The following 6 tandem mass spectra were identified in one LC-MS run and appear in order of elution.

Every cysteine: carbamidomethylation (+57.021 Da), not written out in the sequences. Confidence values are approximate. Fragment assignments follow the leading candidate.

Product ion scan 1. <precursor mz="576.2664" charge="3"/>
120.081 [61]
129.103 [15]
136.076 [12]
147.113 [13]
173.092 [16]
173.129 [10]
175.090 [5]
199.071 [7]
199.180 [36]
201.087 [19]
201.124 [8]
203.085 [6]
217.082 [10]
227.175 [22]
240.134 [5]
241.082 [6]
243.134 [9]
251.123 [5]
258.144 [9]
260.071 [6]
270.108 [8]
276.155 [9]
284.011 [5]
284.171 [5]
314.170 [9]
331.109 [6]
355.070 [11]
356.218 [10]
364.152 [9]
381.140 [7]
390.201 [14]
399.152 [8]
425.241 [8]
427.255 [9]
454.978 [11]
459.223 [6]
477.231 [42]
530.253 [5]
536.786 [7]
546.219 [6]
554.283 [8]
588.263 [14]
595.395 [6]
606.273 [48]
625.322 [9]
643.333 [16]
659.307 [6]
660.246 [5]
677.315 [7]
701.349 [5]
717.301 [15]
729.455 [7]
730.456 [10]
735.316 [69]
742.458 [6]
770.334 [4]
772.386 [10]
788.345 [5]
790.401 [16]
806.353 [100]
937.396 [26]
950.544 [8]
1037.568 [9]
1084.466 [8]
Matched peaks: 120.081 is imm(F), 129.103 is y1-H2O, 147.113 is y1, 173.092 is int EA-CO, 175.090 is int MA-CO, 199.071 is int SE-H2O, 199.180 is a2, 201.087 is int EA, 203.085 is int MA, 217.082 is int SE, 227.175 is b2, 243.134 is int LE, 258.144 is y2-H2O, 276.155 is y2, 314.170 is int LEA, 356.218 is b3, 364.152 is int SEF, 390.201 is y3, 427.255 is b4, 459.223 is y4-H2O, 477.231 is y4, 588.263 is y5-H2O, 606.273 is y5, 625.322 is b6-H2O, 643.333 is b6, 717.301 is y6-H2O, 735.316 is y6, 772.386 is b7-H2O, 788.345 is y7-H2O, 790.401 is b7, 806.353 is y7, 937.396 is y8, 1084.466 is y9
Ranking:
* LLEASEFMAEESNEK	0.99
Cleavages seen: 12 of 14 | Protein: UDP-glucose:glycoprotein glucosyltransferase 2 (UGGT2, Q9NYU1) | Taxon: Homo sapiens

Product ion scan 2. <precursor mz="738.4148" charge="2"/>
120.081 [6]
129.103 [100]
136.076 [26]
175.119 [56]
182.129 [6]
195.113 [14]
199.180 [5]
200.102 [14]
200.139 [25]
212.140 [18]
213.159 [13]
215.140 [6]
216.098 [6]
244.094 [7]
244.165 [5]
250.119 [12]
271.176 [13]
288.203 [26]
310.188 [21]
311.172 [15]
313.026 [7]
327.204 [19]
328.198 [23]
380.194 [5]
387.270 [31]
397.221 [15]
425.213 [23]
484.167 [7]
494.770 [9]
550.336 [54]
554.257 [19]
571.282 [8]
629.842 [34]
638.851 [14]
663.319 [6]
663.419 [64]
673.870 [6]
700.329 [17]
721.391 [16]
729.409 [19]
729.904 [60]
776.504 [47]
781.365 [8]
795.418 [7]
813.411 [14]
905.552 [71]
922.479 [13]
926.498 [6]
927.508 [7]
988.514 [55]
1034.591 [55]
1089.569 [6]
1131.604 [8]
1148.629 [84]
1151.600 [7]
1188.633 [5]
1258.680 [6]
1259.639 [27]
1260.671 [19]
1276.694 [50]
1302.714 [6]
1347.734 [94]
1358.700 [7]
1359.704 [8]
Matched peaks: 136.076 is imm(Y), 175.119 is y1, 182.129 is b2-H2O, 200.102 is int AQ, 200.139 is b2, 213.159 is int VL, 216.098 is int NE-CO, 244.094 is int NE, 271.176 is y2-NH3, 288.203 is y2, 310.188 is b3-H2O, 311.172 is b3-NH3, 328.198 is b3, 387.270 is y3, 425.213 is b4-NH3, 550.336 is y4, 554.257 is b5-NH3, 571.282 is b5, 629.842 is y10-H2O^2, 638.851 is y10^2, 663.419 is y5, 700.329 is b6, 729.409 is parent-H2O^2, 729.904 is parent-NH3^2, 776.504 is y6, 813.411 is b7, 905.552 is y7, 926.498 is b8, 927.508 is b8 isotope, 1034.591 is y8, 1089.569 is b9, 1131.604 is y9-NH3, 1148.629 is y9, 1188.633 is b10, 1258.680 is y10-H2O, 1276.694 is y10, 1347.734 is y11
Ranking:
* KAQNEEILYVLR	0.99
Cleavages seen: 11 of 11 | Protein: UDP-glucose:glycoprotein glucosyltransferase 2 (UGGT2, Q9NYU1) | Taxon: Homo sapiens

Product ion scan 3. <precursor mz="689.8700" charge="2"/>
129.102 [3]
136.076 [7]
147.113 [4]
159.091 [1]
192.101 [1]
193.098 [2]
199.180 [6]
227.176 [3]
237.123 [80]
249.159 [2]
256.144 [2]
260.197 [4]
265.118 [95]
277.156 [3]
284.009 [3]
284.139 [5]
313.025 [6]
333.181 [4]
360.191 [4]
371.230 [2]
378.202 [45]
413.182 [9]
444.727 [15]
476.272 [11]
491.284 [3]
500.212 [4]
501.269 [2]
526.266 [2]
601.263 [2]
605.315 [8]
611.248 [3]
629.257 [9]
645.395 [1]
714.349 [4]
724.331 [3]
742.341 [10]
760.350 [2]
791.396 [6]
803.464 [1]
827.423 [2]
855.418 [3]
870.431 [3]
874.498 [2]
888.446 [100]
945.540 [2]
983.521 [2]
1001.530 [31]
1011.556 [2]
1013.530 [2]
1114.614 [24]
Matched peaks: 129.102 is y1-H2O, 136.076 is imm(Y), 147.113 is y1, 159.091 is imm(W), 199.180 is int IL-CO, 227.176 is int IL, 237.123 is a2, 249.159 is int YI-CO, 256.144 is int PW-CO, 260.197 is y2, 265.118 is b2, 277.156 is int YI, 284.139 is int PW, 360.191 is b3-H2O, 371.230 is y3-H2O, 378.202 is b3, 413.182 is int PWE, 444.727 is y7^2, 476.272 is y4, 491.284 is b4, 500.212 is int PWES, 501.269 is y8^2, 526.266 is int LPWE, 605.315 is y5, 629.257 is int PWESE, 742.341 is int PWESEL, 791.396 is y6, 870.431 is y7-H2O, 888.446 is y7, 983.521 is y8-H2O, 1001.530 is y8, 1114.614 is y9
Ranking:
* TYILPWESELK	0.90
Cleavages seen: 8 of 10 | Protein: Dual E2 ubiquitin-conjugating enzyme/E3 ubiquitin-protein ligase BIRC6 (BIRC6, Q9NR09) | Taxon: Homo sapiens

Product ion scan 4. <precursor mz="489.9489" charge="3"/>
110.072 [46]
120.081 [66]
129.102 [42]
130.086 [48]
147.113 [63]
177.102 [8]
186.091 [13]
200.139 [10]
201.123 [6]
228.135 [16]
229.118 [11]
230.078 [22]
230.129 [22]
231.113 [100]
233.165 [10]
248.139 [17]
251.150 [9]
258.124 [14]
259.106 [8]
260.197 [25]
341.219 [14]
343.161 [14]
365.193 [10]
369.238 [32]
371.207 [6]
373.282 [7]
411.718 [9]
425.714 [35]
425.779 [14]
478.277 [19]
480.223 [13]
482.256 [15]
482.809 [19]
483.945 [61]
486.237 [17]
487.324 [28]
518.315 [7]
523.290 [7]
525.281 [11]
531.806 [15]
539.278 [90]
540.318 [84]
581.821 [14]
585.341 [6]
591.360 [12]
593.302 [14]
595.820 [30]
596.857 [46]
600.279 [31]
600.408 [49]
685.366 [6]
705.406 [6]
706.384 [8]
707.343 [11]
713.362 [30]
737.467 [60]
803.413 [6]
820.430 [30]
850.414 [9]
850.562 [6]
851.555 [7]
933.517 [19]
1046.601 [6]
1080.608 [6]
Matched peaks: 110.072 is imm(H), 120.081 is imm(F), 129.102 is y1-H2O, 130.086 is y1-NH3, 147.113 is y1, 200.139 is int NL-CO, 201.123 is int LD-CO, 228.135 is int NL, 229.118 is int LD, 230.078 is int DN, 248.139 is a2, 251.150 is int LH, 258.124 is b2-H2O, 259.106 is b2-NH3, 260.197 is y2, 341.219 is int INL, 343.161 is int LDN, 365.193 is int NLH, 369.238 is y6^2, 371.207 is b3-H2O, 373.282 is y3, 425.714 is b7-H2O^2, 425.779 is y7^2, 478.277 is int NLHI, 480.223 is int DNLH, 482.256 is b8-H2O^2, 483.945 is parent-H2O^3, 486.237 is b4-H2O, 487.324 is y4, 531.806 is y9-NH3^2, 539.278 is b9-H2O^2, 540.318 is y9^2, 595.820 is b10-H2O^2, 596.857 is y10^2, 600.279 is b5-H2O, 600.408 is y5, 713.362 is b6-H2O, 737.467 is y6, 850.414 is b7-H2O
Ranking:
* QFLDNLHINLLK	0.99
Cleavages seen: 9 of 11 | Protein: UDP-glucose:glycoprotein glucosyltransferase 2 (UGGT2, Q9NYU1) | Taxon: Homo sapiens

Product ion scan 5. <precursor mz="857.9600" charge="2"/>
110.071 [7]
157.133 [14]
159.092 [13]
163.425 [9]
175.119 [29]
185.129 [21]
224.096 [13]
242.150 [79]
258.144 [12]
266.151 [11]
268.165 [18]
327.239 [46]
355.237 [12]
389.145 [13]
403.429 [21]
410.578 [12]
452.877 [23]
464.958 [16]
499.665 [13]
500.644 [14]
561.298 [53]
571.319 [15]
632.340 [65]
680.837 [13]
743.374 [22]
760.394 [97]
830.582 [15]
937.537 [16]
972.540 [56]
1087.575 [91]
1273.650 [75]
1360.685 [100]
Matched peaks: 157.133 is a2, 159.092 is imm(W), 175.119 is y1, 185.129 is b2, 242.150 is b3, 258.144 is int GLS, 327.239 is a4, 355.237 is b4, 389.145 is int SWD, 561.298 is y5, 632.340 is y6, 680.837 is y12^2, 743.374 is b7, 760.394 is y7, 972.540 is y9, 1087.575 is y10, 1273.650 is y11, 1360.685 is y12
Ranking:
* LAGLSWDLVQAGSIER	0.99
Cleavages seen: 10 of 15 | Protein: Tigger transposable element-derived protein 5 (TIGD5, Q53EQ6) | Taxon: Homo sapiens

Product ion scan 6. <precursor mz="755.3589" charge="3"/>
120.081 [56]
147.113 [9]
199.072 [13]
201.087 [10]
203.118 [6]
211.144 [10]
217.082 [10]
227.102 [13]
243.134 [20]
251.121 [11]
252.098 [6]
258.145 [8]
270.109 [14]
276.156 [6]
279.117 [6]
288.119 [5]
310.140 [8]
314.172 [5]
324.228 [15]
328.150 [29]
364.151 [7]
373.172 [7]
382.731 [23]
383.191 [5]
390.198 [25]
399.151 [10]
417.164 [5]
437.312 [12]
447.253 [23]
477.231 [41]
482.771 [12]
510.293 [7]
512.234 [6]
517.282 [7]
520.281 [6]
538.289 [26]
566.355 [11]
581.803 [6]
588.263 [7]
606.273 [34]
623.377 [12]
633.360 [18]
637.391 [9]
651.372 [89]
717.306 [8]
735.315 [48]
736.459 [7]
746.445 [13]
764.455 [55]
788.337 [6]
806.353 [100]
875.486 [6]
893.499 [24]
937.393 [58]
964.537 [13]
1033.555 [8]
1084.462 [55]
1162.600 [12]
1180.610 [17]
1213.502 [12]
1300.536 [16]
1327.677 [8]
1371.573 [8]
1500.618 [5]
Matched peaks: 120.081 is imm(F), 147.113 is y1, 199.072 is int SE-H2O, 201.087 is int EA, 211.144 is int PL, 217.082 is int SE, 227.102 is b2, 243.134 is int LE, 251.121 is int FM-CO, 258.145 is y2-H2O, 270.109 is int EAS-H2O, 276.156 is y2, 279.117 is int FM, 288.119 is int EAS, 310.140 is b3-H2O, 314.172 is int LEA, 324.228 is int PLL, 328.150 is b3, 364.151 is int SEF, 373.172 is y3-NH3, 390.198 is y3, 417.164 is int EASE, 437.312 is int PLLL, 477.231 is y4, 510.293 is a5, 520.281 is b5-H2O, 538.289 is b5, 566.355 is int PLLLE, 588.263 is y5-H2O, 606.273 is y5, 623.377 is a6, 633.360 is b6-H2O, 637.391 is int PLLLEA, 651.372 is b6, 717.306 is y6-H2O, 735.315 is y6, 736.459 is a7, 746.445 is b7-H2O, 764.455 is b7, 788.337 is y7-H2O, 806.353 is y7, 875.486 is b8-H2O, 893.499 is b8, 937.393 is y8, 964.537 is b9, 1033.555 is b10-H2O, 1084.462 is y9, 1162.600 is b11-H2O, 1180.610 is b11, 1213.502 is y10, 1300.536 is y11, 1327.677 is b12, 1371.573 is y12, 1500.618 is y13
Ranking:
* PETPLLLEASEFMAEESNEK	0.99
Cleavages seen: 17 of 19 | Protein: UDP-glucose:glycoprotein glucosyltransferase 2 (UGGT2, Q9NYU1) | Taxon: Homo sapiens

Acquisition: The sample was prepared from Homo sapiens. Fragmentation was carried out by HCD.